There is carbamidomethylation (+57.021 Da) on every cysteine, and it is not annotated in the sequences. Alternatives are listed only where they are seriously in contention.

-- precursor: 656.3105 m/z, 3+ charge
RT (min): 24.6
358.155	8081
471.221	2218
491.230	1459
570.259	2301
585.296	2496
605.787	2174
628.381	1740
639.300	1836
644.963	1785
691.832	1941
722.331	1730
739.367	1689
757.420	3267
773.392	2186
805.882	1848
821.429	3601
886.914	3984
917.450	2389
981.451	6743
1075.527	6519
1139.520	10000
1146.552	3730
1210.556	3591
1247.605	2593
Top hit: GHYLNATAGTCEEM(+15.99)IKR 45%; GHYLNATAGTCEEM(+15.99)LKR 45%
Leucine and isoleucine cannot be told apart here.
Precursor neutral mass: 1965.910 Da
Fragment annotation, assuming the first: 1139.520 is y9 | 358.155 is b3 | 981.451 is y7 | 1075.527 is y9-64 | 886.914 is y15^2 | 821.429 is y6 | 1210.556 is y10 | 757.420 is y6-64 | 1247.605 is y11-64 | 917.450 is y7-64 | 570.259 is y9^2 | 605.787 is y10^2 | 691.832 is y12^2 | 639.300 is b6-17 | 628.381 is y5-64 | 491.230 is y7^2

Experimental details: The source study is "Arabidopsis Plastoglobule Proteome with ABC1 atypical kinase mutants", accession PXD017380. The origin of the sample is Arabidopsis thaliana. Sample conditions: strain: Col-0; time: 2.5 weeks growth; medium: soil, 16 hour photoperiod. Digest: trypsin. The measurements were made on Q Exactive.